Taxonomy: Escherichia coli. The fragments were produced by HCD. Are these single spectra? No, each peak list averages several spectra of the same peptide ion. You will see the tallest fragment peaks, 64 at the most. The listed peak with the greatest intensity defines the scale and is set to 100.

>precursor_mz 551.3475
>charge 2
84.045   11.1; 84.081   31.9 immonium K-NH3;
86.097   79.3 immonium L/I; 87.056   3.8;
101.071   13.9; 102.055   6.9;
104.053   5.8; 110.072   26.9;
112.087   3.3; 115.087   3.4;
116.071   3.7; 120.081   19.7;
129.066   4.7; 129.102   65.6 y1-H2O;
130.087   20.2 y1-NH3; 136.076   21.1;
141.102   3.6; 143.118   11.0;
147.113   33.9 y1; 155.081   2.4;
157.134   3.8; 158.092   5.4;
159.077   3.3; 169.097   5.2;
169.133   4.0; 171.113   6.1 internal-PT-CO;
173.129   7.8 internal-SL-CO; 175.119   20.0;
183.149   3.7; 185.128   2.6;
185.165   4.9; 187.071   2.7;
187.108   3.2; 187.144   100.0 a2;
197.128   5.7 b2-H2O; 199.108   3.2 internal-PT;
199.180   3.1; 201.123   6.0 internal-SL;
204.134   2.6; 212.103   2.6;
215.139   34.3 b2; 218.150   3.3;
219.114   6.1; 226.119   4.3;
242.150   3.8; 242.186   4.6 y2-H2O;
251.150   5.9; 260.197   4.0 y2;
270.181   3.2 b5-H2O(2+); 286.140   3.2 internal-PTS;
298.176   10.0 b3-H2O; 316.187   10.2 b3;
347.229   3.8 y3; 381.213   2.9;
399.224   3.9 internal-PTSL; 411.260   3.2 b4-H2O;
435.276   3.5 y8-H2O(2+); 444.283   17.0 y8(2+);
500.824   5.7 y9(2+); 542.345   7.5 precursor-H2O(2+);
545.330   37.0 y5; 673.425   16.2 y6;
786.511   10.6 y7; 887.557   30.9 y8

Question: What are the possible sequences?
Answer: TLTLKPTSLK, high, 99%

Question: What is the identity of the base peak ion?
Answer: That's a2 at m/z 187.144, in other words the first 2 residues (TL), charge 1+, minus CO.